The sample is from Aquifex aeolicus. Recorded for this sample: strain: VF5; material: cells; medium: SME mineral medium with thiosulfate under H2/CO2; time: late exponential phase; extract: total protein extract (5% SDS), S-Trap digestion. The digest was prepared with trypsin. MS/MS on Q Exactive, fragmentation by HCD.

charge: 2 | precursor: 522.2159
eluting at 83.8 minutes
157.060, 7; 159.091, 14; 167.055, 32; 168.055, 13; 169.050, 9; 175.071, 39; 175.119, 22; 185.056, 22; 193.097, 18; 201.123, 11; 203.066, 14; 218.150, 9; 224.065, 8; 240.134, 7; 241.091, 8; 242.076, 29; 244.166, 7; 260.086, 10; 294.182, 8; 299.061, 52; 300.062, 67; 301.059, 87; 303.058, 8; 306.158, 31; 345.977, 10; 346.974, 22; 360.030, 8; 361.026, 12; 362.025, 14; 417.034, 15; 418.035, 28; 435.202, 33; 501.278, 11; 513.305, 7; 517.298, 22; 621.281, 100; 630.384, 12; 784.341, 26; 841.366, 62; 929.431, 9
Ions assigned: 621.281 y4, 841.366 y6, 175.071 a2, 435.202 y3, 306.158 y2, 242.076 b3-H2O, 784.341 y5, 175.119 y1, 185.056 b2-H2O, 159.091 W immonium, 203.066 b2, 260.086 b3
Sequence: DSGYWEMR
Confidence in the match: near certain, 99%
Formula: C45H62N12O15S; Monoisotopic mass: 1042.4178 Da; Precursor error: -0.6 ppm; Share of listed intensity explained: 43%; Protein: Uncharacterized lipoprotein aq_1262 (aq_1262, O67301); Protein positions: 337-344; Measured neutral mass: 1042.417 Da; Order taken from the database: D1-S2